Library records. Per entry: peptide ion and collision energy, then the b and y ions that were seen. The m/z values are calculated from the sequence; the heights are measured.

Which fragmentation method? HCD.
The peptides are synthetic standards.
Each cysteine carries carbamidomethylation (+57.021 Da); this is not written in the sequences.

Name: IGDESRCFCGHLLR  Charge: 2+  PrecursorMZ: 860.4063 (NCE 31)
175.119	29	y1
653.319	57	y10++
660.266	29	b11++
716.808	14	b12++
717.840	100	y11++

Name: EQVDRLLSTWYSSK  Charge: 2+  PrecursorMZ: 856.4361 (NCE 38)
147.113	67	y1
234.145	95	y2
258.108	27	b2
321.177	100	y3
484.240	41	y4
620.838	5	y10++
628.305	22	b5
670.320	13	y5
678.351	2	y11++
741.389	14	b6
771.367	5	y6
854.473	20	b7
858.399	10	y7
941.505	16	b8
971.483	7	y8
1042.553	60	b9
1084.567	2	y9
1228.632	32	b10
1240.668	3	y10
1355.695	3	y11
1391.695	10	b11
1454.764	2	y12
1478.727	5	b12
1565.759	3	b13
1582.822	2	y13

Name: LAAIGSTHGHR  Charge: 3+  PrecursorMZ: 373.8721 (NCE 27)
175.119	19	y1
185.128	51	b2
253.633	12	y4++
256.166	10	b3
304.157	9	y5++
312.178	6	y2
347.673	12	y6++
369.199	28	y3
376.183	70	y7++
432.725	51	y8++
468.244	51	y9++
503.762	29	y10++
506.258	23	y4
607.306	13	y5
694.338	13	y6
751.359	100	y7
864.443	9	y8

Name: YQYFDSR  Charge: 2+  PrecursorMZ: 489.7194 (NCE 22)
262.151	24	y2
292.129	74	b2
377.178	5	y3
408.188	5	y6++
455.193	7	b3
524.246	19	y4
687.310	100	y5
717.288	2	b5
815.368	6	y6

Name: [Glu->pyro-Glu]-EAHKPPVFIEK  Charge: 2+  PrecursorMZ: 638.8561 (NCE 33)
147.113	23	y1
276.155	15	y2
320.135	54	b3
389.239	6	y3
444.740	5	b8++
448.230	49	b4
501.282	2	b9++
536.308	7	y4
545.283	4	b5
547.821	2	y9++
565.803	3	b10++
732.429	10	y6
741.404	3	b7
829.482	100	y7
888.473	7	b8
957.577	8	y8
1001.557	4	b9
1130.599	4	b10